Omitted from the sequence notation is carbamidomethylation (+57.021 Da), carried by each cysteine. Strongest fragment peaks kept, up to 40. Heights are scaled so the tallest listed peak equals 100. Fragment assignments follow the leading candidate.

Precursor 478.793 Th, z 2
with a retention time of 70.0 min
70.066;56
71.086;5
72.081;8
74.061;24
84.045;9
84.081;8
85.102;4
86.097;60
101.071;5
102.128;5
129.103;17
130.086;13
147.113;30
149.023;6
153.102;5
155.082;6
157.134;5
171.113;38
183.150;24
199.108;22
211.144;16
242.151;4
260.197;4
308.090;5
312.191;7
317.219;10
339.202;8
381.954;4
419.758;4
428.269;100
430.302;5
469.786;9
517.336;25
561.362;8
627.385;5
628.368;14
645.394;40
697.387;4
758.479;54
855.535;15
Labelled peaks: 70.066 -> P immonium, 74.061 -> a1, 84.045 -> Q-NH3 immonium, 84.081 -> K-NH3 immonium, 86.097 -> L/I immonium, 101.071 -> Q immonium, 129.103 -> y1-H2O, 130.086 -> y1-NH3, 147.113 -> y1, 171.113 -> a2, 183.150 -> int. PL-CO, 199.108 -> b2, 211.144 -> int. PL, 242.151 -> int. LQ, 260.197 -> y2, 312.191 -> b3, 317.219 -> y3, 339.202 -> int. PLQ, 419.758 -> y8-NH3^2+, 428.269 -> y8^2+, 430.302 -> y4, 469.786 -> precursor-H2O^2+, 517.336 -> y5, 627.385 -> y6-H2O, 628.368 -> y6-NH3, 645.394 -> y6, 697.387 -> b7, 758.479 -> y7, 855.535 -> y8
Proposed peptide: TPLQSLGIK, 99%
Modified residues: none; Molecular formula: C43H77N11O13; Calculated mass: 955.5702 Da; Share of listed intensity explained: 91%; Measured neutral mass: 955.571 Da; Order not fixed by the main ion series: none

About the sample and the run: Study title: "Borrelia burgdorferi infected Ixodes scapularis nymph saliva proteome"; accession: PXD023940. Saliva collected into 2% pilocarpine-PBS; about 2 µg protein digested in-solution with trypsin in 2 M urea, reduced with TCEP, alkylated with iodoacetamide; nanoflow LC-MS/MS on a Q Exactive; spectral counting (NSAF). The sample: organism: Ixodes scapularis; material: saliva. Protease used: trypsin. Tandem mass spectra were obtained on Q Exactive.